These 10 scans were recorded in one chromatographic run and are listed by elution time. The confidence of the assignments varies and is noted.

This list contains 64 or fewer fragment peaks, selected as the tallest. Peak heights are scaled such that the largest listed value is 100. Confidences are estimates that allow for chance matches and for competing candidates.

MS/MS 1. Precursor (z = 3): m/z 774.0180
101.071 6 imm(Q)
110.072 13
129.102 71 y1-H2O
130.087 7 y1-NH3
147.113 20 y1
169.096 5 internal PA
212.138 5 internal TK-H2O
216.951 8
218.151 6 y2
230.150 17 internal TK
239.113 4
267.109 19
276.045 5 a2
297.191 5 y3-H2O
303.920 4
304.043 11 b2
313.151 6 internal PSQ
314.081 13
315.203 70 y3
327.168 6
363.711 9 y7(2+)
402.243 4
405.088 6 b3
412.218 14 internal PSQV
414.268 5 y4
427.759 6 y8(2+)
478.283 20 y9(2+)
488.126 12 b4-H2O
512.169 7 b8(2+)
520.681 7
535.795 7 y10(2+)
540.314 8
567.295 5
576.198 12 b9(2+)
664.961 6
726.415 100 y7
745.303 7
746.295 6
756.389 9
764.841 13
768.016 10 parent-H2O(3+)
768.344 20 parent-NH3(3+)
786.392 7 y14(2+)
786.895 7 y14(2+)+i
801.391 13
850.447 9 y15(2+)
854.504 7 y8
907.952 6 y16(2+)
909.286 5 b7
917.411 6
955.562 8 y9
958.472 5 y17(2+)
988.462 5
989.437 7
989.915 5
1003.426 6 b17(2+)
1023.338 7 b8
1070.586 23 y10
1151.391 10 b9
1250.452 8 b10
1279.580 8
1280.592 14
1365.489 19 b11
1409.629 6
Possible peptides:
1. C[Pyro-carbamidomethyl]C[Carbamidomethyl]TTDKC[Carbamidomethyl]NQVDTKPSQVPAK, probability 0.90
Calculated mass: 2319.0294 Da
Precursor error: +1.2 ppm
Protein: UPAR/Ly6 domain-containing protein (1810065E05Rik, Q9D8K1)
Organism: Mus musculus
Neutral mass: 2319.032 Da
Order not shown by the fragments: C1-C2, P14-Q16

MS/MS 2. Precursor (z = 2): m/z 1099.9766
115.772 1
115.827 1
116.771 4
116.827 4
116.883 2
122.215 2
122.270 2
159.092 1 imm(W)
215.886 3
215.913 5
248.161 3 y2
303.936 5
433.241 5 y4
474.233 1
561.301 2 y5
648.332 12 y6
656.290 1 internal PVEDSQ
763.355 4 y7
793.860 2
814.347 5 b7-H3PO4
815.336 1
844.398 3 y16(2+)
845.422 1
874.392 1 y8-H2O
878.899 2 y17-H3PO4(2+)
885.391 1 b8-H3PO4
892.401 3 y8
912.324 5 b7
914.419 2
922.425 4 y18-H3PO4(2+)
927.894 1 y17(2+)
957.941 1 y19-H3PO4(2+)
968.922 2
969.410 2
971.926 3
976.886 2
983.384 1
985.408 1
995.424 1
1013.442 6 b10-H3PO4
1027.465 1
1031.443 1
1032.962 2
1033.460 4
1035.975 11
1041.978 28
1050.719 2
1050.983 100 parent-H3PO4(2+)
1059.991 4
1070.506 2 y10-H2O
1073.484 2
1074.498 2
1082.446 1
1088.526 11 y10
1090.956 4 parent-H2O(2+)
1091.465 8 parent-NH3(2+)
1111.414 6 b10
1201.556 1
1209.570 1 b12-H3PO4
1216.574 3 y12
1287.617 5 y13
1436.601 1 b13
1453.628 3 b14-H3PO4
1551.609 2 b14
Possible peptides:
1. WASS[Phospho]REDAGAPVEDSQGQTK, probability 0.85
2. WAS[Phospho]SREDAGAPVEDSQGQTK, probability 0.10
The doubt is over which residue is modified.
Molecular formula: C87H136N27O38P
Calculated mass: 2197.9277 Da
Precursor error: +5.0 ppm
Protein: Secretogranin-1 (Chgb, P16014)
Organism: Mus musculus
Neutral mass: 2197.939 Da
Order not shown by the fragments: W1-S3, R5-D7, G9-A10, P11-V12, G17-Q18, T19-K20

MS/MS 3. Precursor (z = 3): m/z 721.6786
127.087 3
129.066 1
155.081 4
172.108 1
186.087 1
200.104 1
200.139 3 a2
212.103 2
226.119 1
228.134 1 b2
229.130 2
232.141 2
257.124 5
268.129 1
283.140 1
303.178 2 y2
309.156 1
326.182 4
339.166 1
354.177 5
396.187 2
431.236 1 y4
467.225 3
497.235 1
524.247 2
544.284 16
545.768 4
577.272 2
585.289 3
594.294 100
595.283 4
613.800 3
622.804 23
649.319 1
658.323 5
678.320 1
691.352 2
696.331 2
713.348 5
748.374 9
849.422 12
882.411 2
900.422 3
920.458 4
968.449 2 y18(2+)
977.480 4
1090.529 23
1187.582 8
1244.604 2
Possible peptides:
1. NLSSTTDDESPKLTQN[Deamidated]GAQR, probability 0.35
Neutral mass: 2162.014 Da

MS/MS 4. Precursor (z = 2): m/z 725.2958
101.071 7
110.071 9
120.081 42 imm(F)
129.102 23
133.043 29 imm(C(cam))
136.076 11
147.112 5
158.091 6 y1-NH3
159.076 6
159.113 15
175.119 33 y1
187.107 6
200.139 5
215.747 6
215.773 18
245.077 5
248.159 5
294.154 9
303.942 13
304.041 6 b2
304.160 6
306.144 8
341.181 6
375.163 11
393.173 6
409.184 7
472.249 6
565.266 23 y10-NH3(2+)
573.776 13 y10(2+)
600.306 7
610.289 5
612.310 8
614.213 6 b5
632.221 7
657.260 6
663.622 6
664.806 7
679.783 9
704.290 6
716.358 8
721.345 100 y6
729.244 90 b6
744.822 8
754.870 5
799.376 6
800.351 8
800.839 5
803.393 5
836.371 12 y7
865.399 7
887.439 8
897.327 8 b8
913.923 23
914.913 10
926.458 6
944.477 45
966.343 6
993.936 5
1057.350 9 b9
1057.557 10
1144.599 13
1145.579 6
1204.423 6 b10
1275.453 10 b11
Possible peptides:
1. C[Pyro-carbamidomethyl]C[Carbamidomethyl]PGRDPAC[Carbamidomethyl]FAR, probability 0.90
Calculated mass: 1448.5748 Da
Precursor error: +1.6 ppm
Protein: Somatomedin-B and thrombospondin type-1 domain-containing protein (Sbspon, Q3UPR9)
Organism: Mus musculus
Neutral mass: 1448.577 Da
Order not shown by the fragments: C1-C2, P3-R5, P7-A8

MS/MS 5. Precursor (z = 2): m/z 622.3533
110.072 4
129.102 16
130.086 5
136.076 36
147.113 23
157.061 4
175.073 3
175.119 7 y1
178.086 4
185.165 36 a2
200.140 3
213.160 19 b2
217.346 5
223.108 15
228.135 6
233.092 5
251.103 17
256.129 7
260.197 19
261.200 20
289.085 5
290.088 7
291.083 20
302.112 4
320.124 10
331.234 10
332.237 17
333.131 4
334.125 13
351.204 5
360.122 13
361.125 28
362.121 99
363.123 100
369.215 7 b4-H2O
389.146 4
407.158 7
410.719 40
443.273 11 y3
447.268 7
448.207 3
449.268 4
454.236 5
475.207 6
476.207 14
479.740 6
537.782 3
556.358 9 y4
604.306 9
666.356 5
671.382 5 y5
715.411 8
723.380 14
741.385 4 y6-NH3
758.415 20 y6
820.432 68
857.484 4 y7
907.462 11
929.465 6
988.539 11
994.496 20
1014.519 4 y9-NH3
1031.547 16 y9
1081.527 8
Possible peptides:
1. LVSSVSDLPK[Carbamyl]R, probability 0.75
Neutral mass: 1242.692 Da

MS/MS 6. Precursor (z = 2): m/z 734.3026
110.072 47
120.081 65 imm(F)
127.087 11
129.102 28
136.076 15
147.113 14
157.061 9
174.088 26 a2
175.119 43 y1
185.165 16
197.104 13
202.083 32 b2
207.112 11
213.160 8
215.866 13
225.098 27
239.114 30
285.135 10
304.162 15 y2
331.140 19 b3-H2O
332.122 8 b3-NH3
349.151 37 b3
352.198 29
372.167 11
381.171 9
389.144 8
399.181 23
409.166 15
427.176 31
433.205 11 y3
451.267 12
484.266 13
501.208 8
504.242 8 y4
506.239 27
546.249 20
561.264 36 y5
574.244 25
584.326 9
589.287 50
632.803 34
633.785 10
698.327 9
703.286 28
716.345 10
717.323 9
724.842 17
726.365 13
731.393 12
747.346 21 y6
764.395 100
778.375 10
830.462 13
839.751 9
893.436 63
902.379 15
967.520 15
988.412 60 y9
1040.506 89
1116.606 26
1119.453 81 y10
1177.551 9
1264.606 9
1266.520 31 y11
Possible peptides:
1. NSFMN[Ammonia-loss]GSWGAEER, probability 0.70
Neutral mass: 1466.591 Da

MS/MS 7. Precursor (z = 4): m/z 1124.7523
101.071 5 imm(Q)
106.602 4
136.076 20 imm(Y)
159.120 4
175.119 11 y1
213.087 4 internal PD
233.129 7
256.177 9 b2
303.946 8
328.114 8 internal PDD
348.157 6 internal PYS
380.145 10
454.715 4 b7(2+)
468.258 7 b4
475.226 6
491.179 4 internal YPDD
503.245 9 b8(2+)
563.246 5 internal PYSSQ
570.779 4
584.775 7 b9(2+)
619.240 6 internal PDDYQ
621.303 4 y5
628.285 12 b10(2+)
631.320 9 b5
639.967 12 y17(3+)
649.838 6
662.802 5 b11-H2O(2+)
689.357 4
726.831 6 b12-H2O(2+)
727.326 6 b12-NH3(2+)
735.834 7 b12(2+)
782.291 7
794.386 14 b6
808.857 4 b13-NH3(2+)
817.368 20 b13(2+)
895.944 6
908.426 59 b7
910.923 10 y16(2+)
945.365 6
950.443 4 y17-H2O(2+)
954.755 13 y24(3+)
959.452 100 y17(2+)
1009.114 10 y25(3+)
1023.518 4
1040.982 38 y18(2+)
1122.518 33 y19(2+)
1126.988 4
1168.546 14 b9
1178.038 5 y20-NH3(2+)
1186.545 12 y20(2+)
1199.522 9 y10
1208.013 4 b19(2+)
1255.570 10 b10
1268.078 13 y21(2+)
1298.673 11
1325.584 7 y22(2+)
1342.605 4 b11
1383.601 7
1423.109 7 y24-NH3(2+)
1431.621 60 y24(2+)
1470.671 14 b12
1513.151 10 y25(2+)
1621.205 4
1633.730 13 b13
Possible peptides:
1. RVPDYYNPYSSQYPDDYQYYPPGVRPDSIC[Carbamidomethyl]SMPAYDR picked at isotope +1, probability 0.99
Molecular formula: C202H280N50O64S2
Calculated mass: 4493.9634 Da
Protein: Pleckstrin homology domain-containing family A member 6 (Plekha6, Q7TQG1)
Organism: Mus musculus
Neutral mass: 4494.980 Da (M+1 peak)
Order not shown by the fragments: R1-V2, P3-D4, P14-D15, P22-D27, S28-M32, P33-D36

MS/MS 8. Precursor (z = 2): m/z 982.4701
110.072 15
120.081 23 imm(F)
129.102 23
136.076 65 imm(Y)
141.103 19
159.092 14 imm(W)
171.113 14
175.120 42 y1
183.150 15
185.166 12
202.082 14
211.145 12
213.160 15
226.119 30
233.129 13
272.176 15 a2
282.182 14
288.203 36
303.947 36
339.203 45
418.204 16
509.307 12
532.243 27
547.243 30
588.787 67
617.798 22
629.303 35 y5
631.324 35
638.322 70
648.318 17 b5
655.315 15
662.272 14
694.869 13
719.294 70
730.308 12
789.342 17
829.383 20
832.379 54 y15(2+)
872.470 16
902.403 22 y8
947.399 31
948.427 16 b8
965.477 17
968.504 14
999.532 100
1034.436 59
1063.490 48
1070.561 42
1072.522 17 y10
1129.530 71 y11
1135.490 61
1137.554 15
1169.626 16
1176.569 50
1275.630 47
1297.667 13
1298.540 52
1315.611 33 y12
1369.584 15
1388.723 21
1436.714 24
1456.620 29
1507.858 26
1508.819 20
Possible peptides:
1. LWSNFWGGLSADGYYAR picked at isotope +1, probability 0.90
Molecular formula: C93H123N23O25
Calculated mass: 1961.9060 Da
Neutral mass: 1962.926 Da (M+1 peak)
Order not shown by the fragments: L1-W2, S3-F5, S10-D12, G13-A16

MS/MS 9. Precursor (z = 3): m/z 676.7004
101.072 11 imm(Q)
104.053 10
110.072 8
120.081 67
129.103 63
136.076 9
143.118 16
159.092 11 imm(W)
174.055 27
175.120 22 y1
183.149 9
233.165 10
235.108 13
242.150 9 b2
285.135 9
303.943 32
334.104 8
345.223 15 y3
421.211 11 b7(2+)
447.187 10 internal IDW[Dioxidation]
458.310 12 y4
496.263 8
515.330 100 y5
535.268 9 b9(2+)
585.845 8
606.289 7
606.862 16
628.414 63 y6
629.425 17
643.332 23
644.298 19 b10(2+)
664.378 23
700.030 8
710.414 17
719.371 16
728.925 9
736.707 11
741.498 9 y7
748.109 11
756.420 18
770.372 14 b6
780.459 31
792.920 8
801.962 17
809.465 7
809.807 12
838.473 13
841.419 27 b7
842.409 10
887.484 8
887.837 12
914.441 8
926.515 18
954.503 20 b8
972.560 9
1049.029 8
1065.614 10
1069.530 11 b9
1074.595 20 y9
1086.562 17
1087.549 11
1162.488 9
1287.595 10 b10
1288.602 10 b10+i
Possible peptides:
1. IQDRQEAIDW[Dioxidation]LLGLAVR, probability 0.90
Molecular formula: C89H146N26O28
Calculated mass: 2027.0800 Da
Precursor error: -0.3 ppm
Protein: RNA transcription, translation and transport factor protein (RTRAF, Q9CQE8)
Organism: Mus musculus
Neutral mass: 2027.079 Da
Order not shown by the fragments: I1-Q2, D3-E6, A15-V16

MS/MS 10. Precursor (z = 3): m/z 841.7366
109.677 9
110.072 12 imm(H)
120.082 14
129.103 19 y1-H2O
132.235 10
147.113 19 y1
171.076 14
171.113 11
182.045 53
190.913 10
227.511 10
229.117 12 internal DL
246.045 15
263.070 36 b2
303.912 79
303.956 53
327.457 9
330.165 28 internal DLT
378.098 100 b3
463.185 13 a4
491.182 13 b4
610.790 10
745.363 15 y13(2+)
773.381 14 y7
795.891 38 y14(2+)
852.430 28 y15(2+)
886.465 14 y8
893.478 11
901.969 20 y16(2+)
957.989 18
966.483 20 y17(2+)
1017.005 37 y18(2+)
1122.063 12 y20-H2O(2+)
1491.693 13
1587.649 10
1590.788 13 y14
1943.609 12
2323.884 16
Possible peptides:
1. DM[Oxidation]DLTEVITGTLW[Dioxidation]NLSSHDSIK, probability 0.85
Molecular formula: C107H171N27O41S
Calculated mass: 2522.1846 Da
Precursor error: +1.3 ppm
Neutral mass: 2522.188 Da
Order not shown by the fragments: D1-M2, G10-N14, S16-I21

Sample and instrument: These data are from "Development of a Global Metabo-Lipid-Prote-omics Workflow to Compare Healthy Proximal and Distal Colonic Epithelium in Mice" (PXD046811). The sample derives from Mus musculus. Experimental condition: genotype: wild type; health: healthy. The proteins were cleaved with trypsin. Peptides were fragmented with HCD and the spectra were recorded on Q Exactive HF-X.